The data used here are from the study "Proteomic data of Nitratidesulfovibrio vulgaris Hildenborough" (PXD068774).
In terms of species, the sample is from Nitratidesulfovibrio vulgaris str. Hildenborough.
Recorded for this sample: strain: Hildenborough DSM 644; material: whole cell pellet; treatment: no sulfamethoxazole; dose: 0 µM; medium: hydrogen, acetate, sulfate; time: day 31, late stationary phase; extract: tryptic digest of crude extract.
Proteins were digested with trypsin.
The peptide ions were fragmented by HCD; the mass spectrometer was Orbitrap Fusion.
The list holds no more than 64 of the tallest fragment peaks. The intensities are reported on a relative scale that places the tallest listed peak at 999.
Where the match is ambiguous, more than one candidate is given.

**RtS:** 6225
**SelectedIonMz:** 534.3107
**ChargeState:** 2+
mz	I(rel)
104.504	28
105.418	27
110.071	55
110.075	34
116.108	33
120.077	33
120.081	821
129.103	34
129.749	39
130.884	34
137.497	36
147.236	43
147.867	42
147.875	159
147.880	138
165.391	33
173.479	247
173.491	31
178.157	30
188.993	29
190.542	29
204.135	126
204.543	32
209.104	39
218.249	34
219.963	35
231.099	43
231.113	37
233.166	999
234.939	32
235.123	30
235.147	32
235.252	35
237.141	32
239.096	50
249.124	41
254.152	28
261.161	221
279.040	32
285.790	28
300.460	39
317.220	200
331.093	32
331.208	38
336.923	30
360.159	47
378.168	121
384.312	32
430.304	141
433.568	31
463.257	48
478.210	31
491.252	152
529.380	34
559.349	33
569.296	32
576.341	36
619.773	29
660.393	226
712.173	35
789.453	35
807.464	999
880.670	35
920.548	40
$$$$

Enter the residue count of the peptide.
9 residues in total.

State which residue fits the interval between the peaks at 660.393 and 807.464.
The spacing of 147.071 matches phenylalanine (F), whose residue mass is 147.068.

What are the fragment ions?
120.08 = imm F | 129.10 = y1-H2O | 204.14 = y2 | 231.10 = internal TE | 231.11 = internal FT-H2O | 233.17 = a2 | 249.12 = internal FT | 261.16 = b2 | 317.22 = y3 | 360.16 = internal FTE-H2O | 378.17 = internal FTE | 430.30 = y4 | 491.25 = internal IFTE | 559.35 = y5 | 660.39 = y6 | 789.45 = y7-H2O | 807.46 = y7 | 920.55 = y8

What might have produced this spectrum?
FIFTEILGK
Certainty: 99%

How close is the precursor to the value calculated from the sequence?
From the calculated m/z, 534.3104, an error of +0.5 ppm follows.